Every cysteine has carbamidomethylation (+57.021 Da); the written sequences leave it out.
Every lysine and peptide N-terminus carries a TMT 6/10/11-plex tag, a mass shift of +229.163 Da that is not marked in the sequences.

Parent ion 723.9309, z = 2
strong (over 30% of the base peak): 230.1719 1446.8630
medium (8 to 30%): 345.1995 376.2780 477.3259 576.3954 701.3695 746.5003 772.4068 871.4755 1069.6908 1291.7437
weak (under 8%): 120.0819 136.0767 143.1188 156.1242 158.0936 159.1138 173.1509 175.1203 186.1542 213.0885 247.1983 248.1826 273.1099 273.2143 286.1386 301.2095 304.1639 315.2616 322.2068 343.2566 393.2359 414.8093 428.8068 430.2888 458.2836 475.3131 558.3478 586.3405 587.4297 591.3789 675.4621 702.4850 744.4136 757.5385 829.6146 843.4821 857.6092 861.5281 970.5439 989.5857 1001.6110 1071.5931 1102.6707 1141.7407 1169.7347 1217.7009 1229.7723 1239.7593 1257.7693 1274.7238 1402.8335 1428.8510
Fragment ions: 376.2780 -> y1, 477.3259 -> y2, 576.3954 -> y3, 675.4621 -> y4, 746.5003 -> y5, 861.5281 -> y6, 989.5857 -> y7, 1102.6707 -> y8, 345.1995 -> b1, 458.2836 -> b2, 586.3405 -> b3, 701.3695 -> b4, 772.4068 -> b5, 871.4755 -> b6, 970.5439 -> b7, 1071.5931 -> b8, 430.2888 -> a2, 558.3478 -> a3, 744.4136 -> a5, 843.4821 -> a6, 1446.8630 -> parent, 286.1386 -> int. DAV, 230.1719 -> intact tag
Matches:
  DLQDAVVTK - very strong
Modifications: only the fixed ones
Chemical formula: C58[13C]8H113N13[15N]2O20
Calculated monoisotopic mass: 1445.8495 Da
Error: -1.6 ppm
Explained intensity: 71%
Bonds covered: 8 of 8
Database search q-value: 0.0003
Cleavage: one end was not made by the enzyme
Stretches of unproven order: none

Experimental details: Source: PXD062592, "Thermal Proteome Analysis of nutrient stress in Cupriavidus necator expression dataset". The specimen is from Cupriavidus necator H16. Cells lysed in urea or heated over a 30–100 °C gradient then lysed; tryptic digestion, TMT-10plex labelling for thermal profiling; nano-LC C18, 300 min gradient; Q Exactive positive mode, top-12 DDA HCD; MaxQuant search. Experimental condition: strain: H16; material: cells. Protein digestion was performed with trypsin. For these measurements the instrument was Q Exactive. Peaks come from MaxQuant's processed lists, in which most multiply charged fragments are given as 1+.